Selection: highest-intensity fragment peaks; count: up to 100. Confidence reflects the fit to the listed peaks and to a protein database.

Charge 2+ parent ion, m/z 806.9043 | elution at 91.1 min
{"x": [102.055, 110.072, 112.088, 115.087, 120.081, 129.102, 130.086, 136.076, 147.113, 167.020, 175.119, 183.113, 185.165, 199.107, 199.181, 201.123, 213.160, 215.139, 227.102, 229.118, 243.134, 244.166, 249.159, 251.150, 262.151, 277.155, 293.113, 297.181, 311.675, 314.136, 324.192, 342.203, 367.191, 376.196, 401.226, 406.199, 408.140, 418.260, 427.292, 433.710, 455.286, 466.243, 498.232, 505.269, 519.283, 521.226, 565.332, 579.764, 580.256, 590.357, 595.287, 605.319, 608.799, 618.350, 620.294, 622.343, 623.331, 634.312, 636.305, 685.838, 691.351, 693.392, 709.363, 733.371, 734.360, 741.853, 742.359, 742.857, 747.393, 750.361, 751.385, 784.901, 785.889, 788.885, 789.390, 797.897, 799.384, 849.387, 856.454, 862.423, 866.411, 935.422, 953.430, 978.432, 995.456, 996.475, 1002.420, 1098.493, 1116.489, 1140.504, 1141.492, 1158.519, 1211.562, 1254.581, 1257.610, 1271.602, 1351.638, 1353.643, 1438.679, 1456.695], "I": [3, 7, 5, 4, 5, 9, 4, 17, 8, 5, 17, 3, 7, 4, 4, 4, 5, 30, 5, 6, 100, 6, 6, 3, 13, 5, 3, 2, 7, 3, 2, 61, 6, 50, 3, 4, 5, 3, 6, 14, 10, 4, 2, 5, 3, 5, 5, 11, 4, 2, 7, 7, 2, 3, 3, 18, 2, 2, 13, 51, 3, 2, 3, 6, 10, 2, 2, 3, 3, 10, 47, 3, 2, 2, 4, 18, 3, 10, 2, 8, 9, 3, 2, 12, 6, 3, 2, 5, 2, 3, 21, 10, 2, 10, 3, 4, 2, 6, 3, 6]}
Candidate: IEVLYEDEGFRSR
Match confidence: 99%
PTMs: none
Elemental formula: C71H109N19O24
Calculated monoisotopic mass: 1611.7893 Da
Share of listed intensity explained: 81%
Organism: Homo sapiens
Observed mass: 1611.794 Da
Order not fixed by the main ion series: G9-R11
Interpreted peaks: {"102.055": "immonium E", "112.088": "immonium R-NH3", "120.081": "immonium F", "136.076": "immonium Y", "175.119": "y1", "185.165": "int. VL-CO", "201.123": "int. EV-CO", "213.160": "int. VL", "215.139": "a2", "229.118": "int. EV", "243.134": "b2", "249.159": "int. LY-CO", "262.151": "y2", "277.155": "int. LY", "293.113": "int. YE", "324.192": "b3-H2O", "342.203": "b3", "367.191": "y6-H2O++", "376.196": "y6++", "401.226": "y3-NH3", "406.199": "int. LYE", "408.140": "int. YED", "427.292": "a4", "433.710": "y7++", "455.286": "b4", "498.232": "y8++", "505.269": "int. EVLY", "521.226": "int. LYED", "579.764": "y9++", "590.357": "a5", "605.319": "y5-NH3", "618.350": "b5", "622.343": "y5", "636.305": "y10++", "685.838": "y11++", "733.371": "y6-H2O", "734.360": "y6-NH3", "741.853": "y12-NH3++", "742.359": "y12-NH3++ iso1", "742.857": "y12-NH3++ iso2", "747.393": "b6", "750.361": "y12++", "751.385": "y6", "797.897": "p-H2O++", "849.387": "y7-NH3", "862.423": "b7", "866.411": "y7", "978.432": "y8-NH3", "995.456": "y8", "1140.504": "y9-H2O", "1141.492": "y9-NH3", "1158.519": "y9", "1254.581": "y10-NH3", "1271.602": "y10", "1353.643": "y11-NH3", "1438.679": "b12"}

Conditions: Sample origin: Homo sapiens. Sample details: method: Q Exactive, LC-MS/MS. The digestion used trypsin. Fragment ions were generated by HCD.